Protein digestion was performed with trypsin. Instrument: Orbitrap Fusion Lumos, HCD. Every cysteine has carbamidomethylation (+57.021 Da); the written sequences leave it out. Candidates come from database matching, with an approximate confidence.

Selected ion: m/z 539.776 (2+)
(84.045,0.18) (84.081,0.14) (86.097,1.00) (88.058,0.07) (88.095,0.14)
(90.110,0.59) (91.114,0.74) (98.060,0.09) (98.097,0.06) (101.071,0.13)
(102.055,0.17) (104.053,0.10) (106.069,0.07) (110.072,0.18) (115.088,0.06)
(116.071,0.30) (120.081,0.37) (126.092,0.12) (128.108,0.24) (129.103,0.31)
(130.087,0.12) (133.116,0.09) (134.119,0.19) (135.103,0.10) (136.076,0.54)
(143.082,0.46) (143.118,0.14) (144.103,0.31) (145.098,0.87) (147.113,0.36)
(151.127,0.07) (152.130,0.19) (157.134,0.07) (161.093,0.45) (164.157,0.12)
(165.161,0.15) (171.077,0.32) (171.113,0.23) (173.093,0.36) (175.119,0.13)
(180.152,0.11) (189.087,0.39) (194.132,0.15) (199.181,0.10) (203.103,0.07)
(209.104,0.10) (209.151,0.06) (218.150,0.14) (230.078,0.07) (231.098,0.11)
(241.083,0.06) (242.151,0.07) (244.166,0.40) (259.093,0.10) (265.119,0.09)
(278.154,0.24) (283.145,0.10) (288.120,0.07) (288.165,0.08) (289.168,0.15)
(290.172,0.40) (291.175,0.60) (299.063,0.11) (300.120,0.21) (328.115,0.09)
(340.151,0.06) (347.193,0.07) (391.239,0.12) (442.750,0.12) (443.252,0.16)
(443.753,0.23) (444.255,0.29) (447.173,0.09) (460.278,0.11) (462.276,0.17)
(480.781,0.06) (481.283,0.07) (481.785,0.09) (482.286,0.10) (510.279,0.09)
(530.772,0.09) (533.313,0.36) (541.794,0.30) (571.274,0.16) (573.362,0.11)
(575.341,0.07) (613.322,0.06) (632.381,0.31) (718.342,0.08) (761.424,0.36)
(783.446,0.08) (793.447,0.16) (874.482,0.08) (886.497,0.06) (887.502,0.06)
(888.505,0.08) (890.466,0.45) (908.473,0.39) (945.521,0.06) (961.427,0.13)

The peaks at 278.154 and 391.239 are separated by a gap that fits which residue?
Observed 113.085, residue mass 113.084, matched to leucine or isoleucine (L/I).

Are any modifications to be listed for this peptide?
Yes, it bears deamidation on Q3.

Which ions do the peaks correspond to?
m/z 86.10: imm(L/I)
m/z 161.09: a2
m/z 890.47: y8
m/z 189.09: b2
m/z 533.31: y5
m/z 761.42: y7
m/z 147.11: y1
m/z 171.08: b2-H2O
m/z 632.38: y6
m/z 129.10: y1-H2O
m/z 278.15: y2
m/z 300.12: b3-H2O
m/z 84.05: imm(E-H2O)
m/z 102.06: imm(E)
m/z 462.28: y4
m/z 84.08: imm(K-NH3)
m/z 391.24: y3
m/z 130.09: y1-NH3
m/z 104.05: imm(M)
m/z 530.77: prec-H2O++
m/z 447.17: b4
m/z 242.15: internal VAA

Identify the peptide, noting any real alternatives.
STQ[+0.9840]EVAAIMK - 0.99

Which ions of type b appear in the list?
b2 and b4.